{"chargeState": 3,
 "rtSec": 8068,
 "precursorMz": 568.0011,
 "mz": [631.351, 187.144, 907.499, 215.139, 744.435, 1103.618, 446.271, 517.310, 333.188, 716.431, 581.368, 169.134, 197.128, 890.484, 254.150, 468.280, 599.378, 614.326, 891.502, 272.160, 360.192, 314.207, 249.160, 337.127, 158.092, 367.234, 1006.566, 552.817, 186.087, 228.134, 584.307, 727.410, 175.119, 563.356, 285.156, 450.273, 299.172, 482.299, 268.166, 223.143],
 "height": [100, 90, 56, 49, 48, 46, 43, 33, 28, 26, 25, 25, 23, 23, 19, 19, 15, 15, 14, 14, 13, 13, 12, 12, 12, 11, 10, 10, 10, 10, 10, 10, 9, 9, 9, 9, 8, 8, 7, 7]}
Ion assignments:
158.092 y1-NH3
175.119 y1
186.087 NA internal
187.144 a2
197.128 b2-H2O
215.139 b2
228.134 LN internal
254.150 VAT-H2O internal
272.160 VAT internal
299.172 LNA internal
314.207 b3
333.188 y3
360.192 PVY internal
367.234 b4-H2O
446.271 y4
468.280 b5-H2O
517.310 y5
581.368 b6-H2O
599.378 b6
614.326 y6-NH3
631.351 y6
727.410 y7-NH3
744.435 y7
907.499 y8
1006.566 y9
1103.618 y10
Potential peptides:
- TLVATLPVYLNALTGR [almost certain, 99%]
Modifications: none
Elemental formula: C78H132N20O22
Calculated monoisotopic mass: 1700.9825 Da
Error: -0.6 ppm
Explained intensity: 80%
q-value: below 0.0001
Protein match: Protein translocase subunit SecA (secA, Q6MR29)
Location: 109-124
Protein's organism: Bdellovibrio bacteriovorus
Neutral mass: 1700.981 Da

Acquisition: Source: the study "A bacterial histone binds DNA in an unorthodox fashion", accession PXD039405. Recorded for this sample: organism: Bdellovibrio bacteriovorus; material: cells; extract: whole cell extract; method: Q Exactive, HCD, 120 min gradient. The digest was prepared with trypsin. Fragmentation method: HCD.